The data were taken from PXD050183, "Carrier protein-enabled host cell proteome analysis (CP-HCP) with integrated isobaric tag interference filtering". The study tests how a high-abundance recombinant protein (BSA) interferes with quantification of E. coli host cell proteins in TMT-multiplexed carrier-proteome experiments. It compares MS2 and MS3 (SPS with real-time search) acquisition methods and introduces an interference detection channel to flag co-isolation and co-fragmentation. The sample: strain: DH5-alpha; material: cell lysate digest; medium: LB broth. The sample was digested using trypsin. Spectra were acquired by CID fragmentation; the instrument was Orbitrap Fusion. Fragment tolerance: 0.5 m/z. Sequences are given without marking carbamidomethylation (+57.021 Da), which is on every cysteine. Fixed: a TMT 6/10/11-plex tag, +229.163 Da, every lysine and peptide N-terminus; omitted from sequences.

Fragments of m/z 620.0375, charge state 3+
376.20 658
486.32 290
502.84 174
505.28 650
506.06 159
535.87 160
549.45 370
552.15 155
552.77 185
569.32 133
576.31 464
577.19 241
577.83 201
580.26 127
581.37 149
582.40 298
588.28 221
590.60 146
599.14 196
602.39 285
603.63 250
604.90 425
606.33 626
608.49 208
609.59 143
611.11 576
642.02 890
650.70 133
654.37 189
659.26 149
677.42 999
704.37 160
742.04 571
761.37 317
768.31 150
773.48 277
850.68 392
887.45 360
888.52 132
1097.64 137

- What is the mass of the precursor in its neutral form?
  From (m/z − 1.00728) × 3 we get 1857.091 Da.

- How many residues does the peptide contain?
  It has 14 residues.

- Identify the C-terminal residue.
  Residue: lysine (K).

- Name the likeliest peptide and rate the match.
  ILITGCPIGGAAEK - 0.99

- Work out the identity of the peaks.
    677.42 b12++
  642.02 b11++
  376.20 y1
  505.28 y2
  606.33 b10++
  742.04 b13++
  576.31 y3
  549.45 b8++
  887.45 b6
  761.37 y6
  486.32 y8++
  577.83 b9++
  704.37 y5
  1097.64 b8
  569.32 b3
  888.52 b6 isotope

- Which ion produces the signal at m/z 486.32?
  Identity of m/z 486.32: y8++ - the last 8 residues (PIGGAAEK), charge 2+.

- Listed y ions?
  y1, y2, y3, y5, y6 and y8.

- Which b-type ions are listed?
  b3, b6, b8, b9, b10, b11, b12 and b13.

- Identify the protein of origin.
  Putative dehydratase subunit YjiM (yjiM, P39384), residues 242 to 255.